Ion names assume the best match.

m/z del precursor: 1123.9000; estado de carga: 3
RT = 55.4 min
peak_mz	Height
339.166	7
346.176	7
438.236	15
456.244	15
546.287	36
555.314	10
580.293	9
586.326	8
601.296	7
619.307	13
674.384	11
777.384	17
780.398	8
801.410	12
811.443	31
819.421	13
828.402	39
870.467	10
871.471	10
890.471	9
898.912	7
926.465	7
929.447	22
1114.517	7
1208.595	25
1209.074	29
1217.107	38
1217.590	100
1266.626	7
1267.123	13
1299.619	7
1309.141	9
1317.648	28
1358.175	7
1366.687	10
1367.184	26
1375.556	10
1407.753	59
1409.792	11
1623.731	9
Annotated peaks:
546.287 → y5
674.384 → y6
811.443 → y7
926.465 → y8
1299.619 → y11
1217.590 → y22++
1267.123 → y23++
1317.648 → y24++
1367.184 → y25++
1208.595 → y22-H2O++
1209.074 → y22-NH3++
1309.141 → y24-NH3++
1358.175 → y25-H2O++
346.176 → b3-H2O
619.307 → b6-H2O
819.421 → b8-H2O
Rank 1: YSLSSVVTVPSSSLGTQTYIC[Carbamidomethyl]NVN[Deamidated]HKPSNTK
Confidence in the match: highly likely
Modifications: carbamidomethylation on C21 and deamidation on N24
Theoretical neutral mass: 3368.6558 Da
Cleavages seen: 9 of 30
Residues whose order the peaks leave open: Y1-V6, P10-I20, C21-V23, P27-K31

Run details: Source organism: Homo sapiens. Sample conditions: material: serum antibodies; extract: desmoglein affinity column unbound fraction; method: LC-MS/MS, Q Exactive Plus. Precursor fragmentation: HCD.